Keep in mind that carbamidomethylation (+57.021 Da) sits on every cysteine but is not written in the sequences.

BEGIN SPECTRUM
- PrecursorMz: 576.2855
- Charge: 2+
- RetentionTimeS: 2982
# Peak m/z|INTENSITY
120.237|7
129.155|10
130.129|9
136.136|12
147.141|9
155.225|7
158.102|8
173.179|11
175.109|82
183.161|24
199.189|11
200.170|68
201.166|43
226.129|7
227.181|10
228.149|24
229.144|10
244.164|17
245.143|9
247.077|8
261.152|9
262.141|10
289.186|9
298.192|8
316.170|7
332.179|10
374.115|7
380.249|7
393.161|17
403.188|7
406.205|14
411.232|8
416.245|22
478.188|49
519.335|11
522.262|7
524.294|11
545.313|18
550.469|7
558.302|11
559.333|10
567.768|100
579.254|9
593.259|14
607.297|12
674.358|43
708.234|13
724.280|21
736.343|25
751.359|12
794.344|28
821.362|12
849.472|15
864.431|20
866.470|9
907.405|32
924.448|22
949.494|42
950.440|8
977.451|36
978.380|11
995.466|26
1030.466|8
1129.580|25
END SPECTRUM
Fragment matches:
ion	m/z
y4	545.313
y5 +E	674.358
y7 +LD(+21.98)	924.448
b8	977.451
y6-NH3	794.344
y7-NH3	907.405
precursor-NH3++	567.768
Peptide call: NLLDEELQR and a sodium ion in place of a proton (+21.982 Da), position not fixed by the fragments
Certainty: probable
Protein match: Plectin (PLEC, Q15149); Protein's organism: Homo sapiens

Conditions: The sample comes from Homo sapiens. Conditions of this sample: run type: fraction series; strain: HCCLM3; material: cultured cells; health: hepatocellular carcinoma; medium: DMEM with 10% fetal bovine serum; extract: whole-cell lysate tryptic peptides, high-pH reversed-phase fractionated; fraction: 1. Digestion enzyme: trypsin. Instrument: Q Exactive HF (fragmentation by HCD).